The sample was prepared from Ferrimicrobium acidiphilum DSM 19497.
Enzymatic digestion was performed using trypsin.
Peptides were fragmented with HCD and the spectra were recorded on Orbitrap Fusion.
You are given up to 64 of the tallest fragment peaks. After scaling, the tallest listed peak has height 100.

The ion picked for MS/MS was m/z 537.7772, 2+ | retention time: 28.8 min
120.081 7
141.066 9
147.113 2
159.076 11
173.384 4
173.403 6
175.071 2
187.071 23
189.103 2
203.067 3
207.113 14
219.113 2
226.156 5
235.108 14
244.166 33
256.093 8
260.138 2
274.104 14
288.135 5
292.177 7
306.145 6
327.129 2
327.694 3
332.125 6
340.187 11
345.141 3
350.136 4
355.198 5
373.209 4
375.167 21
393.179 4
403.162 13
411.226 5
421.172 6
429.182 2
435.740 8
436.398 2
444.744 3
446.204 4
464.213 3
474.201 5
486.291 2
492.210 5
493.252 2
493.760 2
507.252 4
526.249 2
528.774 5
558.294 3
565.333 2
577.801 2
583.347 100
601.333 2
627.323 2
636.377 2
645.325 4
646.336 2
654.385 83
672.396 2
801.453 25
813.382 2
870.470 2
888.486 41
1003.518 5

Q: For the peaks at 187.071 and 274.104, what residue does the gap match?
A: Measured gap 87.033 versus residue mass 87.032: a match to serine (S).

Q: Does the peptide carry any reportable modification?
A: Modifications to report: none.

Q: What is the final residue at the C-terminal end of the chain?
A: K, that is, lysine.

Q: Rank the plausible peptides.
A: ADSFAPLEPK
Conf.: 0.99
Alternatives: n/a

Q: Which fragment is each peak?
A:
| m/z | ion |
|---|---|
| 147.113 | y1 |
| 244.166 | y2 |
| 373.209 | y3 |
| 486.291 | y4 |
| 583.347 | y5 |
| 292.177 | y5^2+ |
| 654.385 | y6 |
| 327.694 | y6^2+ |
| 801.453 | y7 |
| 888.486 | y8 |
| 444.744 | y8^2+ |
| 1003.518 | y9 |
| 187.071 | b2 |
| 274.104 | b3 |
| 421.172 | b4 |
| 492.210 | b5 |
| 226.156 | y2-18 |
| 355.198 | y3-18 |
| 565.333 | y5-18 |
| 636.377 | y6-18 |
| 870.470 | y8-18 |
| 435.740 | y8-18^2+ |
| 493.252 | y9-18^2+ |
| 256.093 | b3-18 |
| 403.162 | b4-18 |
| 474.201 | b5-18 |
| 813.382 | b8-18 |
| 159.076 | a2 |
| 393.179 | a4 |
| 464.213 | a5 |
| 528.774 | prec-18^2+ |
| 175.071 | internal-DS-28 |
| 203.067 | internal-DS |
| 207.113 | internal-SF-28 |
| 219.113 | internal-FA |
| 235.108 | internal-SF |
| 288.135 | internal-SFA-18 |
| 306.145 | internal-SFA |
| 332.125 | internal-DSF-18 |
| 340.187 | internal-PLE |
| 350.136 | internal-DSF |
| 411.226 | internal-APLE |
| 120.081 | F immonium |

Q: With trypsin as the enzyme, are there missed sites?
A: Zero missed sites.

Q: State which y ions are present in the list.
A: y1, y2, y3, y4, y5, y6, y7, y8 and y9.